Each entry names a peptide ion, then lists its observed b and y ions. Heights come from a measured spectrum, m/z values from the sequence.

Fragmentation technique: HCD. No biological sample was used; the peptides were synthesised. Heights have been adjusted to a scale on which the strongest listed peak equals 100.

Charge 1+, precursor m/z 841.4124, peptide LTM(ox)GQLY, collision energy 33
[182.0812,25] "y1"
[215.1390,19] "b2"
[295.1652,25] "y2"
[362.1744,31] "b3"
[419.1959,29] "b4"
[423.2238,6] "y3"
[547.2545,100] "b5"
[627.2807,8] "y5"
[660.3385,25] "b6"
[728.3284,8] "y6"

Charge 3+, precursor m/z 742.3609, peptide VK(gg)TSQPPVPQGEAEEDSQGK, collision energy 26
[204.1343,2] "y2"
[329.6796,2] "b5^2+"
[342.2136,2] "b2"
[378.2060,11] "b6^2+"
[419.2249,2] "y4"
[426.7323,8] "b7^2+"
[476.2665,4] "b8^2+"
[534.2518,2] "y5"
[637.7784,100] "y12^2+"
[658.3519,29] "b5"
[663.2944,3] "y6"
[755.4046,3] "b6"
[784.3654,30] "y15^2+"
[792.3370,3] "y7"
[863.3741,5] "y8"
[951.5258,37] "b8"
[992.4167,2] "y9"
[1049.4382,14] "y10"
[1177.4967,2] "y11"
[1274.5496,30] "y12"

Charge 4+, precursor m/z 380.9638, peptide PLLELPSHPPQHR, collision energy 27
[175.1190,8] "y1"
[211.1441,31] "b2"
[269.1483,3] "y4^2+"
[312.1779,5] "y2"
[317.6746,31] "y5^2+"
[319.1667,23] "y8^3+"
[324.2282,27] "b3"
[386.2041,22] "y6^2+"
[429.7201,12] "y7^2+"
[440.2365,2] "y3"
[453.2708,57] "b4"
[478.2465,60] "y8^2+"
[534.7885,6] "y9^2+"
[537.2892,18] "y4"
[566.3548,3] "b5"
[599.3098,3] "y10^2+"
[634.3420,100] "y5"
[655.8518,1] "y11^2+"
[771.4009,3] "y6"
[858.4329,3] "y7"

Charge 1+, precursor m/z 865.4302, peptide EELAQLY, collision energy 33
[182.0812,45] "y1"
[259.0925,100] "b2"
[295.1652,21] "y2"
[372.1765,89] "b3"
[423.2238,10] "y3"
[443.2137,39] "b4"
[494.2609,2] "y4"
[571.2722,30] "b5"
[684.3563,15] "b6"

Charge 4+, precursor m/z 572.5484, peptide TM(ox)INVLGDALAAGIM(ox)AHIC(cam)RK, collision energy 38
[147.1128,24] "y1"
[249.0903,26] "b2"
[303.2139,5] "y2"
[357.1974,5] "y5^2+"
[362.1744,9] "b3"
[392.7160,8] "y6^2+"
[463.2446,27] "y3"
[476.2173,29] "b4"
[551.2864,41] "y9^2+"
[575.2858,100] "b5"
[576.3286,32] "y4"
[586.8050,61] "y10^2+"
[688.3698,8] "b6"
[713.3875,40] "y5"
[714.3842,19] "y13^2+"
[784.4247,43] "y6"
[800.4083,7] "y15^2+"
[860.4182,20] "b8"
[931.4553,38] "b9"
[1044.5441,8] "y8"
[1101.5656,5] "y9"
[1243.6398,5] "y11"

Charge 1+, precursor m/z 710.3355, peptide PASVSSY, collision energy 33
[169.0972,40] "b2"
[182.0812,16] "y1"
[256.1292,100] "b3"
[269.1132,12] "y2"
[355.1976,23] "b4"
[356.1452,12] "y3"
[442.2296,12] "b5"
[529.2617,6] "b6"
[542.2457,2] "y5"

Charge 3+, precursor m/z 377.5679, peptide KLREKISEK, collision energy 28
[147.1128,24] "y1"
[276.1554,4] "y2"
[363.1874,12] "y3"
[384.7581,7] "b6^2+"
[445.2587,12] "y7^2+"
[476.2715,6] "y4"
[492.7955,18] "b8^2+"
[501.8008,100] "y8^2+"
[527.3300,12] "b4"